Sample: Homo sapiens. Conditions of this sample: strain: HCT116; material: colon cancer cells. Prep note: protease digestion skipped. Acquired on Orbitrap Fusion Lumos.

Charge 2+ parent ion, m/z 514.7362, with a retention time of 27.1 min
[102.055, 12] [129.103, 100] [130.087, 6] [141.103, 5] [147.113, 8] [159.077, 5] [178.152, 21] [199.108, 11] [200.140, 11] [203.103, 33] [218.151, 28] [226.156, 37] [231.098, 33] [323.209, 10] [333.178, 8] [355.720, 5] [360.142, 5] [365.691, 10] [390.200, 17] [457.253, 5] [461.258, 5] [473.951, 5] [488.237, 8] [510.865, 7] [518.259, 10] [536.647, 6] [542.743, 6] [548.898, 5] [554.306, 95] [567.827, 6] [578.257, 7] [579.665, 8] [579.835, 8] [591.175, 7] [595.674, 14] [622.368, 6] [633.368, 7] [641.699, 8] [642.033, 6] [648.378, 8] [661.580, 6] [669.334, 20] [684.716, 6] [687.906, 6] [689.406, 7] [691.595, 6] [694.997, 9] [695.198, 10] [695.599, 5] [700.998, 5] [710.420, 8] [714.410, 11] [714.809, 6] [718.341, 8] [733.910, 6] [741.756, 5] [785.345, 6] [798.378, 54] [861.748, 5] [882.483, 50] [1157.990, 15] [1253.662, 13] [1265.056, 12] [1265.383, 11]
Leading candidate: TEEDPGRPGA - probable or TEEDPGPARG - outside chance
Another sequence also explains some of the peaks.
Modified residues: none | Elemental formula: C41H65N13O18 | Theoretical neutral mass: 1027.4571 Da | Precursor mass error: +0.8 ppm | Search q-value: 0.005 | From protein: Caveolae-associated protein 3 (CAVIN3, Q969G5) | Location: 240-249 | Neutral mass: 1027.458 Da | Residues whose order the peaks leave open: T1-E2, G6-R7, P8-A10
Peak labels (top candidate):
* 457.25 = y5
* 554.31 = y6 +P
* 669.33 = y7 +D
* 798.38 = y8 +E
* 231.10 = b2 +TE
* 360.14 = b3 +E
* 785.35 = b7
* 203.10 = a2
* 102.06 = imm(E)